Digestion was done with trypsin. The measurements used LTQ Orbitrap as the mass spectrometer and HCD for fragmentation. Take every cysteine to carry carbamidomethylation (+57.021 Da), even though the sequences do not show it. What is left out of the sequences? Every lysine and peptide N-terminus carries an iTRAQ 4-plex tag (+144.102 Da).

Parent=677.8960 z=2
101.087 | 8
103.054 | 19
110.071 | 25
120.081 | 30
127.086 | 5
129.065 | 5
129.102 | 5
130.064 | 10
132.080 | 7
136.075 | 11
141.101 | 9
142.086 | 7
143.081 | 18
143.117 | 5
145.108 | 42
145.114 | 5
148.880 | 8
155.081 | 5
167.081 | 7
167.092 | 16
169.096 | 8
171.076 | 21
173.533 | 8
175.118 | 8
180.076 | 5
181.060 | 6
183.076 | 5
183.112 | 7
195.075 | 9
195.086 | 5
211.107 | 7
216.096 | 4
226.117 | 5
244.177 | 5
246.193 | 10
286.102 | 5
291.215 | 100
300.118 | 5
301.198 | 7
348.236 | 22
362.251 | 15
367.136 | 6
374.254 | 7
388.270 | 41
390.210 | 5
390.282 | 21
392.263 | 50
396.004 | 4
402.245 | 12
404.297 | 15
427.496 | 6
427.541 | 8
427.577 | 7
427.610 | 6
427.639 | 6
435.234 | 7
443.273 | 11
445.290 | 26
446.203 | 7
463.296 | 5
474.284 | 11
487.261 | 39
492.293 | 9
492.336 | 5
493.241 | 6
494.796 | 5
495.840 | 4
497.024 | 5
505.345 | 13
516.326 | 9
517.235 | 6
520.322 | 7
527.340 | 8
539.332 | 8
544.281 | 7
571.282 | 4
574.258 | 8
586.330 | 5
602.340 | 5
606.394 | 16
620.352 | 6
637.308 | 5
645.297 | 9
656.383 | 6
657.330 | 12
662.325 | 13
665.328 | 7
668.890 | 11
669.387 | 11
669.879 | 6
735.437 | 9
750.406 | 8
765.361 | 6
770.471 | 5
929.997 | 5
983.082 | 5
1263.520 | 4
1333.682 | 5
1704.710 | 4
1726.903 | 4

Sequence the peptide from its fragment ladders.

Taking the precursor at m/z 677.8960 with its charge of 2+, we get a neutral mass of 1353.777 Da.

Beginning at water plus a proton (19.018), read the y ions from the C-terminus:
y1 291.215: +272.197 = K(+144.10)
y2 392.263: +101.048 = T
y3 505.345: +113.082 = L/I
y4 606.394: +101.049 = T
y5 735.437: +129.043 = E
What is left from the last y ion to MH+: 619.35 = an unread stretch

Reading from the N-terminal end, the b series starts at a proton (1.007):
b ion 492.293: +491.286 = an unread stretch
b ion 620.352: +128.059 = Q

Combined: [491.286]QETLTK. These steps give only the mass of each gap. Read L as L or I.

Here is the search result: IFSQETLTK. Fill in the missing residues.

491.286: (+144.10)-IFS, 491.287 by calculation
Calculated mass 1353.775 Da; observed 1353.777 Da.

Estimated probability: 99%
Explained peaks:
mz,ion
120.081,immonium F
145.108,intact tag
291.215,y1
374.254,y2-H2O
392.263,y2
474.284,b3-H2O
492.293,b3
505.345,y3
602.340,b4-H2O
606.394,y4
620.352,b4
668.890,prec-H2O(2+)
669.387,prec-NH3(2+)
735.437,y5